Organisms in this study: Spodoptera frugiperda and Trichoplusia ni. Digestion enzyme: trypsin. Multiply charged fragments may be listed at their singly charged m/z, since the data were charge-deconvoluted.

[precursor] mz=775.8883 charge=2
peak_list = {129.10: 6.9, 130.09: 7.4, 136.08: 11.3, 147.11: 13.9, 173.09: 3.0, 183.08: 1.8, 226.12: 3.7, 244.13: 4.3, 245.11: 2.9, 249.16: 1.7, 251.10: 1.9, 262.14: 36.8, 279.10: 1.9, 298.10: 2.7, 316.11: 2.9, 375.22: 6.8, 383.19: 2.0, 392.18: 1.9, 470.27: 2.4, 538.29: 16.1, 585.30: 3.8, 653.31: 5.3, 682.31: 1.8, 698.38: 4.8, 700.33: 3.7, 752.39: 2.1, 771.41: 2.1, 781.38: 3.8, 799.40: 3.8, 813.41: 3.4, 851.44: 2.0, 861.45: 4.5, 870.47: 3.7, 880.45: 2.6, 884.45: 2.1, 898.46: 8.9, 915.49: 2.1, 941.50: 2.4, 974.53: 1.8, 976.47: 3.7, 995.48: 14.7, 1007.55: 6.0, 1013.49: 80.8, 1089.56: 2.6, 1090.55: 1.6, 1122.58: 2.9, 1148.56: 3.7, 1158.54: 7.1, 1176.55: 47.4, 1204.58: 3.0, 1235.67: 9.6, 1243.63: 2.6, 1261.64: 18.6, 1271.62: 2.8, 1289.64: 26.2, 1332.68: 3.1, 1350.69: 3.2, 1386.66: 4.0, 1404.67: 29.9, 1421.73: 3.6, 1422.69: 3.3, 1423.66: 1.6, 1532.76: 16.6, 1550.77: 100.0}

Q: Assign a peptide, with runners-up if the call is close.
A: EADIDRVVDYIDK
Probability correct: 0.99

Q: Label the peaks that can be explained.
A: y1-H2O = 129.10, y1-NH3 = 130.09, immonium Y = 136.08, y1 = 147.11, a2 = 173.09, b2-H2O = 183.08, y2-H2O = 244.13, y2-NH3 = 245.11, internal DY-CO = 251.10, y2 = 262.14, internal DY = 279.10, b3-H2O = 298.10, b3 = 316.11, y3 = 375.22, internal DYI = 392.18, internal DRVV = 470.27, y4 = 538.29, y5 = 653.31, b6-H2O = 682.31, b6 = 700.33, y6 = 752.39, b7-H2O = 781.38, b7 = 799.40, y7 = 851.44, a8 = 870.47, b8-H2O = 880.45, b8 = 898.46, b9-H2O = 995.48, y8 = 1007.55, b9 = 1013.49, y9 = 1122.58, a10 = 1148.56, b10-H2O = 1158.54, b10 = 1176.55, y10 = 1235.67, a11 = 1261.64, b11-H2O = 1271.62, b11 = 1289.64, y11-H2O = 1332.68, y11 = 1350.69, b12-H2O = 1386.66, b12 = 1404.67, y12 = 1421.73, parent = 1550.77

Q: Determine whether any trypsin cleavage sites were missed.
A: The missed-cleavage count is 1, with no cut after R6.

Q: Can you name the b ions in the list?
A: b3, b6, b7, b8, b9, b10, b11 and b12.